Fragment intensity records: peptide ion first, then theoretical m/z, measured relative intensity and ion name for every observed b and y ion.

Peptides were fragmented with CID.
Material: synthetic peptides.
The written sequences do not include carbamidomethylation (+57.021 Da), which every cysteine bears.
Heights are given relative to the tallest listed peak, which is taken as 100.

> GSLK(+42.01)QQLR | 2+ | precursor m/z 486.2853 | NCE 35
175.119	28 "y1"
214.629	2 "b4^2"
258.145	10 "b3"
288.203	29 "y2"
357.716	28 "y5^2"
399.229	2 "b7^2"
414.259	83 "y6^2"
416.262	39 "y3"
428.250	43 "b4"
457.775	7 "y7^2"
544.320	100 "y4"
556.309	16 "b5"
684.367	14 "b6"
714.426	47 "y5"
797.452	35 "b7"
827.510	3 "y6"

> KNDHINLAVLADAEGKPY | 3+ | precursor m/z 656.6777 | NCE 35
279.134	14 "y2"
390.182	1 "y7^2"
407.229	1 "y3"
453.743	2 "b8^2"
464.250	4 "y4"
503.277	8 "b9^2"
559.819	11 "b10^2"
593.293	3 "y5"
595.338	13 "b11^2"
664.330	1 "y6"
688.370	7 "b13^2"
752.891	14 "b14^2"
779.357	5 "y7"
781.402	6 "b15^2"
845.450	100 "b16^2"
850.394	5 "y8"
963.478	3 "y9"
1005.548	2 "b9"

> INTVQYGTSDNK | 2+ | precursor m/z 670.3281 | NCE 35
228.134	15 "b2"
261.156	17 "y2"
311.146	22 "y6^2"
329.182	20 "b3"
376.183	7 "y3"
392.677	11 "y7^2"
428.250	15 "b4"
456.707	2 "y8^2"
463.215	26 "y4"
506.241	4 "y9^2"
556.309	24 "b5"
564.262	17 "y5"
613.786	20 "y11^2"
621.284	67 "y6"
719.372	17 "b6"
776.394	4 "b7"
784.347	72 "y7"
877.441	11 "b8"
912.406	100 "y8"
964.473	2 "b9"
1011.474	37 "y9"
1079.500	24 "b10"
1112.522	61 "y10"
1193.543	11 "b11"
1226.565	4 "y11"

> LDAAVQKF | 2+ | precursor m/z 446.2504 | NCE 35
166.086	28 "y1"
229.118	55 "b2"
294.181	19 "y2"
300.155	24 "b3"
332.195	7 "y6^2"
363.711	16 "b7^2"
371.193	26 "b4"
389.708	8 "y7^2"
422.240	43 "y3"
470.261	21 "b5"
521.308	63 "y4"
592.345	33 "y5"
598.320	23 "b6"
663.382	100 "y6"
726.414	41 "b7"
778.409	16 "y7"

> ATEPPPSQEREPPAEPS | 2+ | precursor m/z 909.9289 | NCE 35
597.288	13 "y6"
662.312	2 "y12^2"
710.839	4 "y13^2"
744.360	3 "b14^2"
759.365	100 "y14^2"
808.384	35 "b8"
823.886	7 "y15^2"
857.408	3 "b16^2"
874.410	1 "y16^2"
882.432	3 "y8"
937.426	1 "b9"
1011.474	2 "y9"
1093.527	2 "b10"
1222.570	9 "b11"
1420.670	4 "y13"
1487.713	2 "b14"
1517.723	2 "y14"
1616.755	6 "b15"

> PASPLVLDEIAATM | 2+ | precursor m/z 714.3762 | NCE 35
251.106	17 "y2"
256.129	2 "b3"
322.143	10 "y3"
393.180	10 "y4"
466.266	10 "b5"
506.264	13 "y5"
565.334	98 "b6"
635.307	12 "y6"
678.419	100 "b7"
750.334	63 "y7"
793.445	10 "b8"
863.418	65 "y8"
922.488	13 "b9"
962.486	15 "y9"
1035.572	31 "b10"
1075.570	2 "y10"
1106.609	35 "b11"
1172.623	10 "y11"
1177.646	50 "b12"
1278.694	8 "b13"

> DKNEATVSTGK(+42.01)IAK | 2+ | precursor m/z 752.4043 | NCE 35
218.150	2 "y2"
244.129	7 "b2"
331.234	7 "y3"
358.172	5 "b3"
379.688	1 "b7^2"
487.215	10 "b4"
501.340	6 "y4"
558.361	32 "y5"
643.833	2 "b12^2"
659.409	33 "y6"
679.352	1 "b13^2"
694.891	47 "y13^2"
746.441	56 "y7"
758.368	6 "b7"
845.509	61 "y8"
946.557	100 "y9"
1003.469	2 "b10"
1017.594	75 "y10"
1146.636	33 "y11"
1173.575	8 "b11"
1260.679	51 "y12"
1286.659	11 "b12"
1357.696	8 "b13"

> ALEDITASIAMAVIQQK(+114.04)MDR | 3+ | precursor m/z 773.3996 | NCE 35
290.146	1 "y2"
314.171	4 "b3"
421.186	3 "y3"
429.198	12 "b4"
460.224	1 "y6^2"
516.766	3 "y7^2"
542.282	17 "b5"
566.301	3 "y8^2"
601.819	3 "y9^2"
643.330	9 "b6"
663.324	5 "y4"
667.339	9 "y10^2"
702.858	24 "y11^2"
714.367	6 "b7"
759.400	7 "y12^2"
791.383	5 "y5"
801.399	2 "b8"
802.916	62 "y13^2"
838.435	78 "y14^2"
888.958	100 "y15^2"
914.483	1 "b9"
919.441	7 "y6"
945.500	32 "y16^2"
949.506	1 "b17^2"
985.520	2 "b10"
1032.526	5 "y7"
1131.594	3 "y8"
1202.631	2 "y9"
1333.672	1 "y10"
1404.709	1 "y11"

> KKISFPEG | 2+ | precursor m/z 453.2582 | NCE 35
205.082	5 "y2"
229.160	1 "b4^2"
257.197	1 "b2"
302.135	100 "y3"
302.694	5 "b5^2"
351.221	9 "b6^2"
370.281	12 "b3"
389.211	19 "y7^2"
415.742	93 "b7^2"
536.235	4 "y5"
604.382	31 "b5"
649.319	3 "y6"
701.434	5 "b6"
777.414	8 "y7"

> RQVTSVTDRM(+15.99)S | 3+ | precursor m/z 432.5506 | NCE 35
243.145	8 "b4^2"
253.085	3 "y2"
285.167	2 "b2"
286.661	2 "b5^2"
313.134	72 "y5^2"
336.195	34 "b6^2"
362.668	23 "y6^2"
384.235	8 "b3"
386.719	59 "b7^2"
406.184	14 "y7^2"
409.186	7 "y3"
444.233	2 "b8^2"
456.708	1 "y8^2"
485.283	13 "b4"
506.242	3 "y9^2"
522.283	11 "b9^2"
524.213	37 "y4"
570.272	2 "y10^2"
572.315	29 "b5"
595.801	28 "b10^2"
625.261	100 "y5"
671.383	35 "b6"
724.329	3 "y6"
811.361	4 "y7"

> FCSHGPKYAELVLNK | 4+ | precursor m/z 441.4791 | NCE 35
147.113	1 "y1"
187.624	2 "y3^2"
237.158	9 "y4^2"
261.156	5 "y2"
266.602	1 "b4^2"
293.700	7 "y5^2"
295.113	1 "b5^2"
308.106	2 "b2"
374.240	60 "y3"
393.740	16 "y7^2"
430.869	19 "b11^3"
463.892	10 "b12^3"
473.308	32 "y4"
475.271	2 "y8^2"
485.937	5 "y13^3"
524.737	1 "b9^2"
532.197	2 "b4"
539.319	6 "y9^2"
586.392	8 "y5"
587.845	4 "y10^2"
589.219	56 "b5"
616.356	2 "y11^2"
645.800	100 "b11^2"
686.271	2 "b6"
695.335	10 "b12^2"